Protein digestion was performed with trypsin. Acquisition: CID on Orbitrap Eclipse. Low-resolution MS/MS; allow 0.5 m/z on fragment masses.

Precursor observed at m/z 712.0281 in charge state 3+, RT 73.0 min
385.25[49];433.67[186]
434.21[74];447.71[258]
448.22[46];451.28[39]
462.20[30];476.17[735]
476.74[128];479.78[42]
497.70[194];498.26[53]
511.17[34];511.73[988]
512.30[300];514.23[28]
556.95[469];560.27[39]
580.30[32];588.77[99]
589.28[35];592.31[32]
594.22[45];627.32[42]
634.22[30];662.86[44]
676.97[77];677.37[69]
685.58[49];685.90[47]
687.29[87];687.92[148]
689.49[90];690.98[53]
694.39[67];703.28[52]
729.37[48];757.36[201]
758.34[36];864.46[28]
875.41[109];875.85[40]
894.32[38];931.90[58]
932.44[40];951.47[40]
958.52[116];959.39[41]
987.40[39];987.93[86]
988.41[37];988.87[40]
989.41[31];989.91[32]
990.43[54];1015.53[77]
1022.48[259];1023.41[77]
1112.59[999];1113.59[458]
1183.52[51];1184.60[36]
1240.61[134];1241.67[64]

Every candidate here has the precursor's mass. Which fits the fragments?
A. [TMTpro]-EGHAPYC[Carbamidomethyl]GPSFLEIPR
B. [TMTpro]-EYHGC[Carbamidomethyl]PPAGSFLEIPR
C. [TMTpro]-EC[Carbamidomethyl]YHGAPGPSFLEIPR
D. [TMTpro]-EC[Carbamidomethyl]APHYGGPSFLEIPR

Option: C; peptide: [TMTpro]-EC[Carbamidomethyl]YHGAPGPSFLEIPR.

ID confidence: almost certain
What each peak is:
y3 385.25
b1 434.21
b4^2+ 447.71
b5^2+ 476.17
y8^2+ 479.78
b6^2+ 511.73
y4 514.23
y10^2+ 556.95
b7^2+ 560.27
b8^2+ 588.77
y11^2+ 592.31
b2 594.22
y5 627.32
y13^2+ 689.49
a3 729.37
b3 757.36
b3 M+1 758.34
b13^2+ 875.41
b4 894.32
b14^2+ 931.90
b5 951.47
y8 958.52
y8 M+1 959.39
y9 1015.53
b6 1022.48
b6 M+1 1023.41
y10 1112.59
y10 M+1 1113.59
y12 1240.61
y12 M+1 1241.67